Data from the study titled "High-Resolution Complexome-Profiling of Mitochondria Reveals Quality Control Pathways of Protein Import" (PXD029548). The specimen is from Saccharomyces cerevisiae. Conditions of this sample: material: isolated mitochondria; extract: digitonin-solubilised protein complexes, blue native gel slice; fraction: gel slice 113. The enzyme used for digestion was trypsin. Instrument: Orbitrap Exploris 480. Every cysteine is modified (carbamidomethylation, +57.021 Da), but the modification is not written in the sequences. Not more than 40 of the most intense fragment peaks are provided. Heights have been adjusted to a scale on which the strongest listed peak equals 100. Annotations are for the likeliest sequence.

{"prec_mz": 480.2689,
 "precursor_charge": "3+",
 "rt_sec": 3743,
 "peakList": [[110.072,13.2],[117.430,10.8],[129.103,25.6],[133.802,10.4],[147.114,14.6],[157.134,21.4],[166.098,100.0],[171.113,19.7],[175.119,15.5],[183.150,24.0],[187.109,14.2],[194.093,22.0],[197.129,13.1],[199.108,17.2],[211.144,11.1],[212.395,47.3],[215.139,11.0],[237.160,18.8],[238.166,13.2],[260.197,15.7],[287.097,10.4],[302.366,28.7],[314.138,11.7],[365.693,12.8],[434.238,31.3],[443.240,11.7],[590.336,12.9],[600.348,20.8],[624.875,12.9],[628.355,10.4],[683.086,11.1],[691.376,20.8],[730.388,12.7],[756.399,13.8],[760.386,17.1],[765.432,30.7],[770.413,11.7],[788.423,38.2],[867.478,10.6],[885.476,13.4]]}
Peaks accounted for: 175.119 [y1+], 590.336 [y5+], 691.376 [y6+], 788.423 [y7+], 885.476 [y8+], 443.240 [y8++], 215.139 [b2+], 770.413 [y7-H2O+], 867.478 [y8-H2O+], 434.238 [y8-H2O++], 197.129 [b2-H2O+]
Rank 1: ITEPIPPTTSNLR 99%
Formula: C63H107N17O21 | Matched intensity: 24% | Backbone bonds with an ion: 6 of 12 | Observed mass: 1437.785 Da | Stretches of unproven order: I1-T2, E3-I5, T9-L12